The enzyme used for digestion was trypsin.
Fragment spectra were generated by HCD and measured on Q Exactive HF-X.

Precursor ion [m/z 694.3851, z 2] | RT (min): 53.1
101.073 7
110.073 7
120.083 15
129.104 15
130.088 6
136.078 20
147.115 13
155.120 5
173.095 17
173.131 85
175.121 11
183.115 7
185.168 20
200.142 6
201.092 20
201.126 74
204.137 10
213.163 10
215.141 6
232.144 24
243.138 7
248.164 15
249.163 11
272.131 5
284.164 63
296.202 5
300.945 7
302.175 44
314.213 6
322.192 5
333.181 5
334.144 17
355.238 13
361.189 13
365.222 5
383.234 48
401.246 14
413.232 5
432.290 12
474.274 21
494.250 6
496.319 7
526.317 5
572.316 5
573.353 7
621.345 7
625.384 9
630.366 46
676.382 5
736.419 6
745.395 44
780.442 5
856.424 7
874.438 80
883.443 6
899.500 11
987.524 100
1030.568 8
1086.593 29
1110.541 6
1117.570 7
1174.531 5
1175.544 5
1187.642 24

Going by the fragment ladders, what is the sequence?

The neutral mass calculated from the precursor m/z 694.3851 and charge 2+ is 1386.756 Da.

y ladder from the C-terminus, baseline water + proton = 19.018:
y1 175.121: +156.103 = R
y2 232.144: +57.023 = G
y3 361.189: +129.045 = E
y4 474.274: +113.085 = L/I
y? 630.366: +156.092 = maybe R, or G + V; order not shown
y? 745.395: +115.029 = D
y? 874.438: +129.043 = E
y? 987.524: +113.086 = L/I
y? 1086.593: +99.069 = V
y? 1187.642: +101.049 = T
MH+ minus the last y ion: 200.12 = maybe L/I + S, or T + V; order not shown

b ladder, starting at 1.007 for a proton, read from the N-terminus:
b2 201.126: +200.119 = maybe L/I + S, or T + V; order not shown
b3 302.175: +101.049 = T
b4 401.246: +99.071 = V

From these steps alone: [gap 200.119]TVLED[gap 156.092]LEGR. L = Leu or Ile.

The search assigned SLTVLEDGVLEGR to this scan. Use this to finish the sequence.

SL weighs 200.116, for the gap of 200.119.
GV weighs 156.090, for the gap of 156.092.
The whole peptide comes to 1386.735 Da, against 1386.756 measured.

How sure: 99%
Interpreted peaks: a2 = 173.131, y1 = 175.121, b2-H2O = 183.115, int VL-CO = 185.168, b2 = 201.126, int VL = 213.163, int LT = 215.141, y2 = 232.144, int LE = 243.138, b3-H2O = 284.164, int LTV-H2O = 296.202, b3 = 302.175, int LTV = 314.213, y3 = 361.189, b4-H2O = 383.234, b4 = 401.246, y4 = 474.274, b5-H2O = 496.319, y6 = 630.366, y7 = 745.395, y8-H2O = 856.424, y8 = 874.438, y9 = 987.524, y10 = 1086.593, y11 = 1187.642